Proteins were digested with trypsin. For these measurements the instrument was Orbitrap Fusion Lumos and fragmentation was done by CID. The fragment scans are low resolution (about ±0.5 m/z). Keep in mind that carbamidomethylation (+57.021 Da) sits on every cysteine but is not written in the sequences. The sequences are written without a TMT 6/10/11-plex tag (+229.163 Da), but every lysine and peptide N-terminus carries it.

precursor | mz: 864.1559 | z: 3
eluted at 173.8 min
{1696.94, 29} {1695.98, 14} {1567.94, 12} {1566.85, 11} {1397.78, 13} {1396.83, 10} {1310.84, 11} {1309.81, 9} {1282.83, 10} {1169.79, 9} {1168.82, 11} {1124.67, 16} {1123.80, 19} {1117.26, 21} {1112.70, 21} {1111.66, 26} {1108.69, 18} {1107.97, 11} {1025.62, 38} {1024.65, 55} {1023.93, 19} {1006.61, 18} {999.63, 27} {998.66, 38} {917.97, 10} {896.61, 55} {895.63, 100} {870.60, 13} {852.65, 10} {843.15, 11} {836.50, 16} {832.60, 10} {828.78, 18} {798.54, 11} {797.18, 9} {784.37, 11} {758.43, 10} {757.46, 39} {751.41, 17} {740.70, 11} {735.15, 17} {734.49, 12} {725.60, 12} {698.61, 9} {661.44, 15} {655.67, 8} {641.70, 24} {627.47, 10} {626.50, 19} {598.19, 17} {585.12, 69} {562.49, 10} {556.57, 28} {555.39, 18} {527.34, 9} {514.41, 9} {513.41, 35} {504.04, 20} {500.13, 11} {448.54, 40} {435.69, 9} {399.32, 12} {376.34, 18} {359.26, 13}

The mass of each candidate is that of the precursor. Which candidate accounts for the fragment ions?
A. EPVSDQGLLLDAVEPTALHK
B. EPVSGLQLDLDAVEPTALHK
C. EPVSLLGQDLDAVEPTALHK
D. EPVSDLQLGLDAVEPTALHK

D

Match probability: 99%
Interpreted peaks: {"376.34": "y1", "513.41": "y2", "626.50": "y3", "798.54": "y5", "895.63": "y6", "448.54": "y6^2", "1024.65": "y7", "1123.80": "y8", "562.49": "y8^2", "598.19": "y9^2", "1309.81": "y10", "655.67": "y10^2", "740.70": "y12^2", "797.18": "y13^2", "917.97": "y15^2", "359.26": "b1", "555.39": "b3", "757.46": "b5", "870.60": "b6", "998.66": "b7", "1111.66": "b8", "556.57": "b8^2", "1168.82": "b9", "585.12": "b9^2", "641.70": "b10^2", "1396.83": "b11", "734.49": "b12^2", "1566.85": "b13", "1695.98": "b14", "1006.61": "y7-H2O", "725.60": "b12-H2O^2", "527.34": "a3", "514.41": "y2 13C", "627.47": "y3 13C", "758.43": "b5 13C", "896.61": "y6 13C", "999.63": "b7 13C", "1025.62": "y7 13C", "1112.70": "b8 13C", "1124.67": "y8 13C", "1169.79": "b9 13C", "1567.94": "b13 13C"}